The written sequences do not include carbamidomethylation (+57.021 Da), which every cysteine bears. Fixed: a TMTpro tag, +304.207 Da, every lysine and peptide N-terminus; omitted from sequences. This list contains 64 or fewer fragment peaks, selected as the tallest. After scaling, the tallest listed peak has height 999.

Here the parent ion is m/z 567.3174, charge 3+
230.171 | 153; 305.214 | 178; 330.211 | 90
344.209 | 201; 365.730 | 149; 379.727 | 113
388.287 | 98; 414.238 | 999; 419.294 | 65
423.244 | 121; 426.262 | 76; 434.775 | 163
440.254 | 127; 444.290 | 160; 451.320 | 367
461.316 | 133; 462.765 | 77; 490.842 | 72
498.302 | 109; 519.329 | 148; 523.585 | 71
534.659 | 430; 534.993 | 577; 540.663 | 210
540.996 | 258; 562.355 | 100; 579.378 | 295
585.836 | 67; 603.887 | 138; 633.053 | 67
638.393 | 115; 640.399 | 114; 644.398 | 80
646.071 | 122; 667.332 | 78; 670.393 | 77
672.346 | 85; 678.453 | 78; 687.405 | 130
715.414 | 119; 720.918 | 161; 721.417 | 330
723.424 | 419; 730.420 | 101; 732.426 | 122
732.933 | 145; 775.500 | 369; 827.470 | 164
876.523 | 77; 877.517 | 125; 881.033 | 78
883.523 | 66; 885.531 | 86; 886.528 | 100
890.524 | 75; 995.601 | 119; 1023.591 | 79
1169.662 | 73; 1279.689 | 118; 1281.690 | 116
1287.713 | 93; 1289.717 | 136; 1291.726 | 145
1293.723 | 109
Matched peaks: 451.320 y1, 579.378 y2, 678.453 y3, 775.500 y4, 461.316 b1, 687.405 b3, 344.209 b3^2, 379.727 b4^2, 562.355 y2-NH3, 827.470 b5-H3PO4, 414.238 b5-H3PO4^2, 462.765 b6-H3PO4^2, 1023.591 b7-H3PO4, 534.659 p-H3PO4^3, 305.214 whole tag, 534.993 p-H3PO4^3 13C
First choice: RPEAS(ph)PVQK
Chance of being right: 0.99
Other possibilities: none
Mods: phosphorylation on S5
Mass error: -0.7 ppm
Explained intensity: 42%
Bonds covered: 7 of 8
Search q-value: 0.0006
Protein match: MAP7 domain-containing protein 1 (MAP7D1, Q3KQU3)
Organism: Homo sapiens
Neutral mass: 1698.930 Da

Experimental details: Material from Homo sapiens was analysed. Recorded for this sample: strain: HEC-50B; material: cells; time: 12 days culture; extract: phosphopeptides (Fe-NTA enrichment); mixed conditions: wild type and MAPK14 knockout, 2D monolayer and 3D spheroid; fraction: 3. Protease used: trypsin. Instrument: Orbitrap Exploris 480, HCD.